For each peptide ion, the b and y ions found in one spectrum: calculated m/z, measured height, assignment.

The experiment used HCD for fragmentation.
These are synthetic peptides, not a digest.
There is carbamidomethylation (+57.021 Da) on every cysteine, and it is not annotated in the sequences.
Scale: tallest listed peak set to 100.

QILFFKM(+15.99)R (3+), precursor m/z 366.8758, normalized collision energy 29
372.70=100 (y5^2)
597.32=96 (y4)
450.25=93 (y3)
299.16=55 (y4^2)
429.24=48 (y6^2)
322.15=38 (y2)
175.12=36 (y1)
744.39=28 (y5)
225.63=8 (y3^2)
242.15=2 (b2)
485.78=2 (y7^2)

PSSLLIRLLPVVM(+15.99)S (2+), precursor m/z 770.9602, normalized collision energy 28
993.65=100 (b9)
548.27=90 (y5)
253.09=46 (y2)
1288.84=32 (b12)
352.15=30 (y3)
1189.77=29 (b11)
595.39=22 (b11^2)
644.92=18 (b12^2)
718.44=17 (b13^2)
545.85=17 (b10^2)
880.56=8 (b8)
1043.63=7 (y9)
497.33=7 (b9^2)
498.29=6 (b5)
930.54=6 (y8)
385.21=5 (b4)
661.36=5 (y6)
1156.71=5 (y10)
767.48=5 (b7)
185.09=4 (b2)
272.12=3 (b3)
611.38=3 (b6)
1356.83=2 (y12)
1443.86=1 (y13)
440.78=1 (b8^2)
1090.70=1 (b10)
451.22=1 (y4)
1269.80=1 (y11)
384.24=1 (b7^2)
774.44=1 (y7)

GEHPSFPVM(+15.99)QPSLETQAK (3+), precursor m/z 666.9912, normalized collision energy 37
873.47=100 (y8)
655.28=94 (b6)
851.40=66 (b8)
324.13=53 (b3)
447.26=42 (y4)
147.11=40 (y1)
776.41=39 (y7)
376.67=30 (b7^2)
576.30=30 (y5)
689.38=26 (y6)
672.85=24 (y12^2)
421.18=22 (b4)
218.15=16 (y2)
998.44=15 (b9)
437.24=15 (y8^2)
346.21=13 (y3)
187.07=11 (b2)
508.22=11 (b5)

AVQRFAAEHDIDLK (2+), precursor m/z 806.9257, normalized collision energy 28
677.33=100 (b12^2)
733.87=27 (b13^2)
563.28=25 (b10^2)
260.20=20 (y2)
1125.54=18 (b10)
1353.65=16 (b12)
488.31=12 (y4)
873.46=12 (b8)
375.22=11 (y3)
619.82=9 (b11^2)
1238.63=8 (b11)
740.39=7 (y6)
603.33=6 (y5)
744.42=5 (b7)
1010.52=5 (b9)
147.11=4 (y1)
673.38=3 (b6)
505.76=3 (b9^2)
721.87=3 (y12^2)
455.27=2 (b4)
1011.51=2 (y9)
940.47=2 (y8)
869.44=1 (y7)
1466.74=1 (b13)

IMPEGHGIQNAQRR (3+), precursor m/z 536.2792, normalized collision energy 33
681.85=100 (y12^2)
568.81=28 (y10^2)
633.33=15 (y11^2)
175.12=6 (y1)
471.77=4 (y8^2)
747.37=4 (y13^2)
540.29=4 (y9^2)
245.13=3 (b2)
638.81=2 (b12^2)
471.23=1 (b4)

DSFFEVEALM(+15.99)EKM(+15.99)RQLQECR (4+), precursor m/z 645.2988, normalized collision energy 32
651.65=100 (y15^3)
743.69=87 (y17^3)
694.66=72 (y16^3)
203.07=72 (b2)
927.44=63 (y14^2)
618.63=56 (y14^3)
862.92=55 (y13^2)
350.13=46 (b3)
335.15=42 (y2)
976.97=40 (y15^2)
770.86=40 (y11^2)
575.61=39 (y13^3)
827.40=32 (y12^2)
175.12=31 (y1)
697.34=30 (y10^2)
551.93=22 (y12^3)
632.82=21 (y9^2)
792.71=15 (y18^3)
1041.49=14 (y16^2)
495.25=12 (y7^2)
568.77=11 (y8^2)
705.33=8 (y5)
833.39=7 (y6)
464.19=6 (y3)
497.20=5 (b4)

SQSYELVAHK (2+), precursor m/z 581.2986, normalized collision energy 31
946.50=100 (y8)
216.10=89 (b2)
859.47=35 (y7)
147.11=32 (y1)
355.21=27 (y3)
284.17=25 (y2)
696.40=23 (y6)
303.13=16 (b3)
454.28=13 (y4)
567.36=12 (y5)
807.39=11 (b7)
473.75=10 (y8^2)
508.25=8 (b9^2)
430.24=7 (y7^2)

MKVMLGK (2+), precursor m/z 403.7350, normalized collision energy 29
547.33=100 (y5)
675.42=49 (y6)
317.22=49 (y3)
204.13=48 (y2)
448.26=38 (y4)
147.11=30 (y1)
338.21=17 (y6^2)
359.21=15 (b3)
260.14=15 (b2)
490.25=3 (b4)
603.34=2 (b5)
660.36=1 (b6)

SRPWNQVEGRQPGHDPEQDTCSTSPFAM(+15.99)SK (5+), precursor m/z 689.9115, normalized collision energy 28
696.34=100 (y6)
872.92=81 (b15^2)
738.67=68 (b19^3)
348.67=59 (y6^2)
783.37=34 (y7)
772.36=34 (b20^3)
815.40=30 (b14^2)
582.28=28 (b15^3)
599.29=27 (y5)
700.33=25 (b18^3)
657.65=25 (b17^3)
452.22=20 (y4)
985.96=16 (b17^2)
147.11=16 (y1)
769.37=15 (b6)
392.19=15 (y7^2)
971.45=14 (y9)
385.19=12 (b6^2)
244.14=12 (b2)
825.70=12 (b21^3)
381.18=11 (y3)
669.84=11 (b11^2)
746.87=11 (b13^2)
641.32=11 (b5)
234.14=10 (y2)
527.27=10 (b4)
997.48=9 (b8)
434.72=7 (b7^2)
1131.48=5 (y10)
1196.52=5 (y21^2)
718.36=5 (b12^2)
605.81=5 (b10^2)

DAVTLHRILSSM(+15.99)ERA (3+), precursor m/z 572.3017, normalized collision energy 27
715.38=100 (y12^2)
608.32=39 (y10^2)
664.86=32 (y11^2)
764.92=29 (y13^2)
187.07=25 (b2)
286.14=12 (b3)
539.79=11 (y9^2)
453.76=9 (b8^2)
696.30=9 (y6)
387.19=8 (b4)
397.22=7 (b7^2)
809.38=4 (y7)
246.16=2 (y2)
500.27=2 (b5)
793.43=2 (b7)
553.82=2 (b10^2)
922.47=2 (y8)
800.44=2 (y14^2)
637.33=1 (b6)